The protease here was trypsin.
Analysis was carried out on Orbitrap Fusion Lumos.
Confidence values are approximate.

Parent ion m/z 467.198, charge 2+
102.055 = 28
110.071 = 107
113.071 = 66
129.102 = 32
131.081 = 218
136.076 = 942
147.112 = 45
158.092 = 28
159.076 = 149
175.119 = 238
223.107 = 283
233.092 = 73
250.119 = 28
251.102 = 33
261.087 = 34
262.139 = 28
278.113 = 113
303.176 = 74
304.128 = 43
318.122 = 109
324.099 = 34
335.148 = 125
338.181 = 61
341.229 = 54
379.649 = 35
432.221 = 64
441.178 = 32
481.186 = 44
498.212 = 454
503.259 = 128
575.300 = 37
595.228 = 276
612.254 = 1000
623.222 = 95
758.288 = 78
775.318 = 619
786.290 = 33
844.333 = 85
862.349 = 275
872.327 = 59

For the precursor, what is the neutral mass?
From (m/z − 1.00728) × 2 we get 932.381 Da.

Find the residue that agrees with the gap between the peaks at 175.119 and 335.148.
The separation is 160.029, consistent with cysteine (C) with carbamidomethylation at residue mass 160.031.

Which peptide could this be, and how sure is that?
ASYNYC(+57.02)R (prob. 99%)

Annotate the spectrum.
{"a2": 131.081, "immonium Y": 136.076, "y1-NH3": 158.092, "b2": 159.076, "y1": 175.119, "internal SY-CO": 223.107, "internal SY-H2O": 233.092, "internal YN-CO": 250.119, "internal SY": 251.102, "internal YN": 278.113, "b3-H2O": 304.128, "y2-NH3": 318.122, "internal YC(+57.02)": 324.099, "y2": 335.148, "y5-NH3²⁺": 379.649, "internal YNY": 441.178, "y3-NH3": 481.186, "y3": 498.212, "y4-NH3": 595.228, "y4": 612.254, "y5-NH3": 758.288, "y5": 775.318, "y6-H2O": 844.333, "y6": 862.349}

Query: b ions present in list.
b2.

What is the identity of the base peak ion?
The peak at m/z 612.254 is the ion y4, which here means the last 4 residues (NYCR), charge 1+.

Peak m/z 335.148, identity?
The peak at m/z 335.148 is assigned to y2, which represents the last 2 residues (CR), charge 1+.